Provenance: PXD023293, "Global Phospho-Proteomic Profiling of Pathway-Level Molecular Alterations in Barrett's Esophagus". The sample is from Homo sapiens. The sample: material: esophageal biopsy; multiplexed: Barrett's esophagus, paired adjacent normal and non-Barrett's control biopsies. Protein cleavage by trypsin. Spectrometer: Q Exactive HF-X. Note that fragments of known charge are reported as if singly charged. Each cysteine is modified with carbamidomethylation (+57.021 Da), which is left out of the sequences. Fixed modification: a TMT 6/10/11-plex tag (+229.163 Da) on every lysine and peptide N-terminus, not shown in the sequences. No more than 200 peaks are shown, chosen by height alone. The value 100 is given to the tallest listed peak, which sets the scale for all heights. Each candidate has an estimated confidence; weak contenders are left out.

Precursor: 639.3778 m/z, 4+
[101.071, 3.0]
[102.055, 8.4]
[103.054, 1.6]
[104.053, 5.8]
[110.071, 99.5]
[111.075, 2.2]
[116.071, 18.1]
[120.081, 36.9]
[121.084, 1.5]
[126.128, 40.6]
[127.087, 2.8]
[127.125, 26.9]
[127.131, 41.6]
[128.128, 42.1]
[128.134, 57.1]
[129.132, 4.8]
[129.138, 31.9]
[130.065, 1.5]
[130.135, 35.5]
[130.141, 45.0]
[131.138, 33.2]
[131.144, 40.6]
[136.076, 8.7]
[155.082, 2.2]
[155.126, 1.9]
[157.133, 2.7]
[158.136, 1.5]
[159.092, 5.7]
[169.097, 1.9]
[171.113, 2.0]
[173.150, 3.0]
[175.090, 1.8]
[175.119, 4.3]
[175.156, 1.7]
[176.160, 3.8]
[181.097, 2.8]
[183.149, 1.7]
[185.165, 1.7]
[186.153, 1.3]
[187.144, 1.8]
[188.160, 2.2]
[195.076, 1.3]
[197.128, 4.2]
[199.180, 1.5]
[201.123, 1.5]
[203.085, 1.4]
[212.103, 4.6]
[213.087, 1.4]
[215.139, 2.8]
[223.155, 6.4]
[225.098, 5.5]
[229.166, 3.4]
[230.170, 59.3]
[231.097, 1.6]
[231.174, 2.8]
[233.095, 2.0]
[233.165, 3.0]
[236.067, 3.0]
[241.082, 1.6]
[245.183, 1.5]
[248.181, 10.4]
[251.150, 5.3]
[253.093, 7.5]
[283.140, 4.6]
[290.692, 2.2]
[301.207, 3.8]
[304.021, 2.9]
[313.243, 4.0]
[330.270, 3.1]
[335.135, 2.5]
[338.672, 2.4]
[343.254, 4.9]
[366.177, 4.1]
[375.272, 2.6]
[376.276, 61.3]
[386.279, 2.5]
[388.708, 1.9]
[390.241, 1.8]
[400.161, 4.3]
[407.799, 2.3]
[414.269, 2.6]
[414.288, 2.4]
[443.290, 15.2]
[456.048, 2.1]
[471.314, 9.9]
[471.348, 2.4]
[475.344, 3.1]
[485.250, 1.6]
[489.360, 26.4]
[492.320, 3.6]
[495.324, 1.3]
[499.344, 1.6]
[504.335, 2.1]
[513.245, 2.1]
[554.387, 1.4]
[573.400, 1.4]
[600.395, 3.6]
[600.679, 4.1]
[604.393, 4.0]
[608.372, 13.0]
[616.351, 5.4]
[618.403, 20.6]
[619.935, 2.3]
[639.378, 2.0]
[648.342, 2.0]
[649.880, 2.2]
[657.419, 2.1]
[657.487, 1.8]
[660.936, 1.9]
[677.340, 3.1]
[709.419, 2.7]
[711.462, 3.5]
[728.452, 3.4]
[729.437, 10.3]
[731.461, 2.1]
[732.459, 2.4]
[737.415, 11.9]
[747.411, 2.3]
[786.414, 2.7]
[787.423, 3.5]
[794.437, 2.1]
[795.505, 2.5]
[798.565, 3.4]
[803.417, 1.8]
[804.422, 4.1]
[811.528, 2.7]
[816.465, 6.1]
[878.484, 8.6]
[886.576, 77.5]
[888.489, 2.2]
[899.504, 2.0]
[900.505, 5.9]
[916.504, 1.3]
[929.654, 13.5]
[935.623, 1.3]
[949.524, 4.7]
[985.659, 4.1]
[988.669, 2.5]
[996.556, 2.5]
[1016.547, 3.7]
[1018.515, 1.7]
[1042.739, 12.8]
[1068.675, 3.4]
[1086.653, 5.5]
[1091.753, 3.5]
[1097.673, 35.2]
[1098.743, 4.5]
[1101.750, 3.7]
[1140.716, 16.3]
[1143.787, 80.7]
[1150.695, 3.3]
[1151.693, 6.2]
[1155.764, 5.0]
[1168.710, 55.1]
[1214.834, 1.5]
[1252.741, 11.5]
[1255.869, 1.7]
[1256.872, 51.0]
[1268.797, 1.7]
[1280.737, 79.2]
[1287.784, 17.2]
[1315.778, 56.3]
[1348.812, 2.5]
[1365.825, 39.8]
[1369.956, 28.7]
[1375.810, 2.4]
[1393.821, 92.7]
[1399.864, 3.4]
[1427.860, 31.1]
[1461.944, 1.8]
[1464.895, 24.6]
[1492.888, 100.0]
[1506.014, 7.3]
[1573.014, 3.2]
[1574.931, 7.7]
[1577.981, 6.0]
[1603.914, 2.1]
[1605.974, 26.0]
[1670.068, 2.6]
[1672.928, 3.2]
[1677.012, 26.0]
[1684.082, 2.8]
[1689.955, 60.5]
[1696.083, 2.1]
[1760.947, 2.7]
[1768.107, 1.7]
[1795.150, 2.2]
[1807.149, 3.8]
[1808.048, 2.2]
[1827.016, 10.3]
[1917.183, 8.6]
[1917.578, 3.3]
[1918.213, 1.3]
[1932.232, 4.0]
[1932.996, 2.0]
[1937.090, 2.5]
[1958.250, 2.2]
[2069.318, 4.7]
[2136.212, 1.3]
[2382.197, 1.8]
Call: LQHEGKELVIAMEELK
Probability correct: 99%
Other contenders: nothing close
PTMs: only the fixed ones; Precursor mass error: +0.5 ppm; Source protein: Exocyst complex component 6B (EXOC6B, Q9Y2D4); Observed mass: 2553.482 Da; Residues the ladder does not order: none
Fragment ions: {"376.28": "y1", "489.36": "y2", "245.18": "y2 2+", "618.40": "y3", "878.48": "y5", "949.52": "y6", "343.25": "b1", "471.31": "b2", "608.37": "b3", "737.42": "b4", "794.44": "b5", "1151.69": "b6", "1280.74": "b7", "1393.82": "b8", "1492.89": "b9", "1605.97": "b10", "1677.01": "b11", "1808.05": "b12", "1937.09": "b13", "471.35": "y2-H2O", "600.40": "y3-H2O", "729.44": "y4-H2O", "1375.81": "b8-H2O", "709.42": "a4", "1252.74": "a7", "1365.83": "a8", "1464.90": "a9", "1577.98": "a10", "639.38": "prec 4+", "101.07": "imm Q", "102.06": "imm E", "104.05": "imm M", "110.07": "imm H", "230.17": "intact tag", "126.13": "reporter ion", "127.13": "reporter ion", "127.13": "reporter ion", "128.13": "reporter ion", "128.13": "reporter ion", "129.13": "reporter ion", "129.14": "reporter ion", "130.14": "reporter ion", "130.14": "reporter ion", "131.14": "reporter ion", "131.14": "reporter ion", "111.08": "imm H 13C", "231.17": "intact tag 13C"}